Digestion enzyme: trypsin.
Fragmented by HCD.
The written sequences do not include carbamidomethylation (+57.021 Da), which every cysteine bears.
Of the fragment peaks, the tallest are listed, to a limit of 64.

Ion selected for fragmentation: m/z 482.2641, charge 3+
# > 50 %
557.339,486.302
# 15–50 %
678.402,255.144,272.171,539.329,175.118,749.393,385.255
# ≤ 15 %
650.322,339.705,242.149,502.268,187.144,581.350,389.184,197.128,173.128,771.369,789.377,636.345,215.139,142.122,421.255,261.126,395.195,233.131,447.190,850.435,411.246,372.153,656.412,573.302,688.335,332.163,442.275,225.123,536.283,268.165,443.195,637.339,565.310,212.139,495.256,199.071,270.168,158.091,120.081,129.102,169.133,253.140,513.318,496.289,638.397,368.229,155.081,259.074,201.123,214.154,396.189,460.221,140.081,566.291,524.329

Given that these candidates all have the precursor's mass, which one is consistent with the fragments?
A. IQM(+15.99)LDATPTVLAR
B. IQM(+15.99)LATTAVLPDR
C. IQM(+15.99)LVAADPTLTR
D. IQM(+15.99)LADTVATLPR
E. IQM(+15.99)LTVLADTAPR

Which one? D, IQM(+15.99)LADTVATLPR.

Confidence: 0.99
Ions assigned: 158.091 -> y1-NH3 | 173.128 -> internal TV-CO | 175.118 -> y1 | 187.144 -> internal TL-CO | 197.128 -> internal TL-H2O | 201.123 -> internal TV | 214.154 -> a2 | 215.139 -> internal TL | 225.123 -> b2-NH3 | 233.131 -> internal M(+15.99)L-CO | 242.149 -> b2 | 255.144 -> y2-NH3 | 261.126 -> internal M(+15.99)L | 270.168 -> y5-H2O^2+ | 272.171 -> y2 | 332.163 -> internal M(+15.99)LA | 368.229 -> y3-NH3 | 385.255 -> y3 | 389.184 -> b3 | 447.190 -> internal M(+15.99)LAD | 460.221 -> internal QM(+15.99)LA | 486.302 -> y4 | 502.268 -> b4 | 539.329 -> y5-H2O | 557.339 -> y5 | 573.302 -> b5 | 638.397 -> y6-H2O | 656.412 -> y6 | 688.335 -> b6 | 771.369 -> b7-H2O | 789.377 -> b7